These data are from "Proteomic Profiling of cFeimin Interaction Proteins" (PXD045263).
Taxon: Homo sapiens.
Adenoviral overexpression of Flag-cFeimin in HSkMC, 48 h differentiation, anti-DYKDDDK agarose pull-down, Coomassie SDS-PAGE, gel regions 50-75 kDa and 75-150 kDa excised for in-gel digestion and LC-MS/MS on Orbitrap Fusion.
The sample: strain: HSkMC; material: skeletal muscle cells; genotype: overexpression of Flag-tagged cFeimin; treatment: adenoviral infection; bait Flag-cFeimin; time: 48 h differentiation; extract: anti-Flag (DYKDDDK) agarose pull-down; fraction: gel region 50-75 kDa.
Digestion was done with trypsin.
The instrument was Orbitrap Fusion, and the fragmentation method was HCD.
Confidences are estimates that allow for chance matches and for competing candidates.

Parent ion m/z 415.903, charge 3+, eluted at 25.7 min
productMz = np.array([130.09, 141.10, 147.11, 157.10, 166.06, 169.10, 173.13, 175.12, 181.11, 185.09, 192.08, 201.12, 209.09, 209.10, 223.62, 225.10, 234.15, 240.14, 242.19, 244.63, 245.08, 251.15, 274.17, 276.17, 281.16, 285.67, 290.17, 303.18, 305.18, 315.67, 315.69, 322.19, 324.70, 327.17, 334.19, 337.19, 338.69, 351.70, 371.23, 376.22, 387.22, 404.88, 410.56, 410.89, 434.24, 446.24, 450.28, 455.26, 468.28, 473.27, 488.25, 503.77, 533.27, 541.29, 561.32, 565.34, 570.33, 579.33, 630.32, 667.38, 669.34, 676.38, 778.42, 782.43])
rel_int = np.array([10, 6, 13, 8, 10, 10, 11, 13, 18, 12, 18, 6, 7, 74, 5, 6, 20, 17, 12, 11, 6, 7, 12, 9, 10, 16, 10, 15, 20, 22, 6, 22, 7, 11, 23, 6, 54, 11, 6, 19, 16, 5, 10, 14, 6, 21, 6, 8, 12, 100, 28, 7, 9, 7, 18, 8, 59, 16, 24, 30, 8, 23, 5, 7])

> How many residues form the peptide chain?
12 residues in total.

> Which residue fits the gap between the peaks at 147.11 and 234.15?
The interval measures 87.04 and matches serine (S), residue mass 87.03.

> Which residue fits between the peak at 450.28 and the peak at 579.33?
The observed gap, 129.05, agrees with the residue mass of glutamate (E), 129.04.

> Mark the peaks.
y1 (147.11); y2 (234.15); y3 (305.18); y4 (376.22); y5 (473.27); y6 (570.33); y6^2 (285.67); y7 (667.38); y7^2 (334.19); b2 (209.10); b3 (322.19); b4 (450.28); b5 (579.33); b5^2 (290.17); b6 (676.38); b6^2 (338.69); b7^2 (387.22); y1-NH3 (130.09); y5-H2O (455.26); y8-H2O (778.42); b5-H2O (561.32); b5-H2O^2 (281.16); a2 (181.11); int PA-CO (141.10); int PA (169.10); int PAA (240.14); int LK (242.19); int HL (251.15); int PAAS (327.17); int PPAA (337.19); int LKE (371.23); int PPPAA (434.24); int LKEP (468.28)

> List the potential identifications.
AHLKEPPPAASK
Certainty: confident, 99%

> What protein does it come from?
Forkhead box protein C2 (FOXC2, Q99958), residues 181 to 192.